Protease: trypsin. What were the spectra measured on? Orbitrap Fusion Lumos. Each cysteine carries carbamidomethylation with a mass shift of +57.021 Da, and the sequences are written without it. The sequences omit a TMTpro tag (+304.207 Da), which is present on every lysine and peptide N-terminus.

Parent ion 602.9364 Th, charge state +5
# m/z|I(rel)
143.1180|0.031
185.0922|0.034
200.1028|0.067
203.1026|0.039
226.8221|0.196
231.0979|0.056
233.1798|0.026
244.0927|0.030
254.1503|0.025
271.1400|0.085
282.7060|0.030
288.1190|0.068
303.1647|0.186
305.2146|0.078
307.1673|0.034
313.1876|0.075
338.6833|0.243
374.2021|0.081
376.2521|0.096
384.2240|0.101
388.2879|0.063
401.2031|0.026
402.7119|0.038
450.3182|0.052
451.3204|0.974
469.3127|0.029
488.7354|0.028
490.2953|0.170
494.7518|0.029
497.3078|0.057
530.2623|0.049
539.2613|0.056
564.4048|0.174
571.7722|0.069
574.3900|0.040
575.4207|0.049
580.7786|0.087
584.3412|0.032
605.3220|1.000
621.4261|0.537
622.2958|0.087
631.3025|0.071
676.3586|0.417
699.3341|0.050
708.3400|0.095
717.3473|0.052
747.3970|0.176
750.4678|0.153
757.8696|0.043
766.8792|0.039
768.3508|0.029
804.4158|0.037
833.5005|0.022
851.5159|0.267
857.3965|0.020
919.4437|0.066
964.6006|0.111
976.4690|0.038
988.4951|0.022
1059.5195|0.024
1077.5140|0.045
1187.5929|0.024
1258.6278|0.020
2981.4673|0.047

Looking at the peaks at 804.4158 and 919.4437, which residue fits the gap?
A residue mass of 115.0269, that of aspartate (D), matches the observed gap of 115.0279.

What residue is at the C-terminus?
K = lysine.

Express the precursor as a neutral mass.
M = (m/z − 1.00728) × 5 = 3009.646 Da.

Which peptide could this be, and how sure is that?
ANDAAGDGTTTATVLAQAIITEGLK, probability 99%

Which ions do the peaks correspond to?
185.09 is int. TT-H2O, 200.10 is int. AQ, 203.10 is int. TT, 231.10 is int. TE, 244.09 is int. AGD, 271.14 is int. AQA, 282.71 is y2²⁺, 288.12 is int. TEG, 305.21 is whole tag, 313.19 is int. LAQ, 376.25 is b1, 384.22 is int. LAQA, 401.20 is int. ITEG, 451.32 is y1, 490.30 is b2, 564.40 is y2, 605.32 is b3, 621.43 is y3, 676.36 is b4, 747.40 is b5, 750.47 is y4, 804.42 is b6, 833.50 is y5-H2O, 851.52 is y5, 919.44 is b7, 964.60 is y6, 976.47 is b8, 1077.51 is b9

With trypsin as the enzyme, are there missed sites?
Zero missed sites.